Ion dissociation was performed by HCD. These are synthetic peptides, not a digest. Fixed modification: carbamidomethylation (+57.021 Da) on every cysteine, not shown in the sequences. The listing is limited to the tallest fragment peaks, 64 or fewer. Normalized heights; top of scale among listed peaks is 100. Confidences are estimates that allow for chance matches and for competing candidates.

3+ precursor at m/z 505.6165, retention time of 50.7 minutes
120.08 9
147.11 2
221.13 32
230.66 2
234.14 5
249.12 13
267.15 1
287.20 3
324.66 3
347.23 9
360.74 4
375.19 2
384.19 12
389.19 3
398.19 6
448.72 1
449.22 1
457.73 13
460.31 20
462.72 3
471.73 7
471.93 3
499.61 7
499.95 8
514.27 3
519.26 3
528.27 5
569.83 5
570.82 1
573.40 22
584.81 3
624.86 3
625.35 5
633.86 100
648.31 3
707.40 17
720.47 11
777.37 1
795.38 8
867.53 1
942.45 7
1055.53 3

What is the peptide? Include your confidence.
- TFQRDFFLLLSK [99%]

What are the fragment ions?
120.08 is imm F, 147.11 is y1, 221.13 is a2, 230.66 is y4^2, 234.14 is y2, 249.12 is b2, 267.15 is b4^2, 287.20 is y5^2, 324.66 is b5^2, 347.23 is y3, 360.74 is y6^2, 389.19 is b6-H2O^2, 398.19 is b6^2, 460.31 is y4, 462.72 is b7-H2O^2, 471.73 is b7^2, 471.93 is y11^3, 499.61 is p-H2O^3, 499.95 is p-H2O^3 iso1, 519.26 is b8-H2O^2, 528.27 is b8^2, 569.83 is y9^2, 573.40 is y5, 584.81 is b9^2, 624.86 is y10-H2O^2, 625.35 is y10-NH3^2, 633.86 is y10^2, 648.31 is b5, 707.40 is y11^2, 720.47 is y6, 777.37 is b6-H2O, 795.38 is b6, 867.53 is y7, 942.45 is b7, 1055.53 is b8